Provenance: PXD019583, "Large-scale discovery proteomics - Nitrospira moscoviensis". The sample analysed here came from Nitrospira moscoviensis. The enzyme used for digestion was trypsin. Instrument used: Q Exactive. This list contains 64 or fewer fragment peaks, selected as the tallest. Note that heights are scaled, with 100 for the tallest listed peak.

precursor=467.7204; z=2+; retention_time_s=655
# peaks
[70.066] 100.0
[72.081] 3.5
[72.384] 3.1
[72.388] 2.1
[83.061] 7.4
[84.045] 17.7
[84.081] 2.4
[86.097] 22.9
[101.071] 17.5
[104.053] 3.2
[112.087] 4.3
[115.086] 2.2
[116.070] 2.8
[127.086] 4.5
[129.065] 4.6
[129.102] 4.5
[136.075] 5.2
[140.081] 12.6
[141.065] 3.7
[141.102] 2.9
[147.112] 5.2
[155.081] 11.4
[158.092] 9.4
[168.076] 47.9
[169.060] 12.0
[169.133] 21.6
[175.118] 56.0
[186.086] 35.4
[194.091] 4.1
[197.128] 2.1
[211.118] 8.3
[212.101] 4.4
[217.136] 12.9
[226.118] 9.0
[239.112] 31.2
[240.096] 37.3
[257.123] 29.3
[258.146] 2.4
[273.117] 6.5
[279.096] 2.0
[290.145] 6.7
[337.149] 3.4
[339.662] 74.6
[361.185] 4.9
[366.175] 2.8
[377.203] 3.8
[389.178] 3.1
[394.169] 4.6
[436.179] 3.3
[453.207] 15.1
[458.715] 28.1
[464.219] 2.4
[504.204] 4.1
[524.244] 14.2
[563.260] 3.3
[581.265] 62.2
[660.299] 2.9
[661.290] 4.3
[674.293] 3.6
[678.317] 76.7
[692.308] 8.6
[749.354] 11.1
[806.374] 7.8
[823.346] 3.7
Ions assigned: 175.118 (y1 +R), 290.145 (y2 +D), 453.207 (y3 +Y), 524.244 (y4 +A), 581.265 (y5 +G), 678.317 (y6 +P), 339.662 (y6^2), 749.354 (y7 +A), 806.374 (y8 +G), 186.086 (b2 +QG), 257.123 (b3 +A), 273.117 (y2-NH3), 436.179 (y3-NH3), 563.260 (y5-H2O), 661.290 (y6-NH3), 366.175 (y7-H2O^2), 168.076 (b2-H2O), 169.060 (b2-NH3), 239.112 (b3-H2O), 240.096 (b3-NH3), 337.149 (b4-NH3), 394.169 (b5-NH3), 464.219 (b6-H2O), 101.071 (a1), 158.092 (a2), 458.715 (precursor-H2O^2), 127.086 (int(PG-CO)), 129.065 (int(GA)), 155.081 (int(PG)), 226.118 (int(GAP)), 279.096 (int(YD)), 389.178 (int(PGAY)), 504.204 (int(PGAYD)), 70.066 (immonium P), 84.045 (immonium Q-NH3), 112.087 (immonium R-NH3), 136.075 (immonium Y)
Leading candidate: QGAPGAYDR
Confidence in the match: 99%
Close rivals: none in contention
Elemental formula: C39H59N13O14 | Intensity explained: 83% | Cleavages seen: 8 of 8 | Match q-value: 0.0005 | Neutral mass: 933.426 Da | Stretches of unproven order: none